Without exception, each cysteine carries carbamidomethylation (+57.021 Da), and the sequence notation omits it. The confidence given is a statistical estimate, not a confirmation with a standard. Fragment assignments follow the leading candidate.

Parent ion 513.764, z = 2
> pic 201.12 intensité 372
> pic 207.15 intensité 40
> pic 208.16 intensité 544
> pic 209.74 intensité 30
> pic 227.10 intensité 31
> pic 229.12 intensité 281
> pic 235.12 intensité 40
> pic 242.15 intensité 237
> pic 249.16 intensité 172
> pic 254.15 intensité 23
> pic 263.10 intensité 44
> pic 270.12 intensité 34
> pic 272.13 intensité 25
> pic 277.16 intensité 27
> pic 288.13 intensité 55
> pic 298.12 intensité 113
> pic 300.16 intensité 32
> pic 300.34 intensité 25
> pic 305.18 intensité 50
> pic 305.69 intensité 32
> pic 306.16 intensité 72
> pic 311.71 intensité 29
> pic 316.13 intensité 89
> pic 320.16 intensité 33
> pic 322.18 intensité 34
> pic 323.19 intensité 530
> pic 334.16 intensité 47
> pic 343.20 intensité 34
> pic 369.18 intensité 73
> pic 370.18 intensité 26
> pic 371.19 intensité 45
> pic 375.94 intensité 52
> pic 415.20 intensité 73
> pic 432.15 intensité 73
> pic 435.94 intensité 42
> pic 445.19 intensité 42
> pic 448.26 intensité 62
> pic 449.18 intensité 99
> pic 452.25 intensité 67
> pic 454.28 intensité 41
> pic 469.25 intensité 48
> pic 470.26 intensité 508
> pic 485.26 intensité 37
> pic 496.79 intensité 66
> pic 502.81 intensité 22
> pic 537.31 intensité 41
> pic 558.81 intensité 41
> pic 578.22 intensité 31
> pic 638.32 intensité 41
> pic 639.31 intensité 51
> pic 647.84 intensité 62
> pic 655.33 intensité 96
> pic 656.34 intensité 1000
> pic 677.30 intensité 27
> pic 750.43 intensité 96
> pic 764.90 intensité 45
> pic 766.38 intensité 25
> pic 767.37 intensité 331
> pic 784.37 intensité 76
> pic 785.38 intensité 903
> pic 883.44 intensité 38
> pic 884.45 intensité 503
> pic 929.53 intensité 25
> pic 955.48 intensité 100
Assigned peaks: 208.16 = y2 +GK[Label:2H(4)]; 323.19 = y3 +D; 470.26 = y4 +F; 656.34 = y5 +W; 785.38 = y6 +E; 884.45 = y7 +V; 955.48 = y8 +A; 242.15 = b3 +AAV; 371.19 = b4 +E; 305.18 = y3-H2O; 306.16 = y3-NH3; 452.25 = y4-H2O; 638.32 = y5-H2O; 639.31 = y5-NH3; 320.16 = y5-NH3^2; 767.37 = y6-H2O; 343.20 = a4; 201.12 = int VE-CO; 229.12 = int VE; 263.10 = int FD; 288.13 = int EW-CO; 298.12 = int EW-H2O; 300.16 = int AVE; 316.13 = int EW; 334.16 = int WF; 415.20 = int VEW; 449.18 = int WFD; 578.22 = int EWFD
Rank 1: AAVEWFDGK[Label:2H(4)] (confidence 99%)
Elemental formula: C48H63[2H]4N11O14
Backbone bonds with an ion: 7 of 8
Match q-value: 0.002
Source protein: RNA-binding protein EWS (EWSR1, Q01844)
Position in protein: 425-433
Organism: Homo sapiens
Observed mass: 1025.513 Da

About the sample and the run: Taxon: Homo sapiens. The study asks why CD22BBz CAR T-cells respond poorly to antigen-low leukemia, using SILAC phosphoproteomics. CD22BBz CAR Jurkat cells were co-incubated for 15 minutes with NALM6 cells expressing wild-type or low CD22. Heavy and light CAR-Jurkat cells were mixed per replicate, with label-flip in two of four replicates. The sample: strain: Jurkat (CD22BBz CAR clone) co-incubated with NALM6; material: cells; time: 15 min co-incubation; extract: phosphopeptides (TiO2 and Fe-NTA enrichment); fraction: high pH fraction 11. The digest was prepared with trypsin. The fragmentation method was HCD, and the measurements were made on Q Exactive HF-X.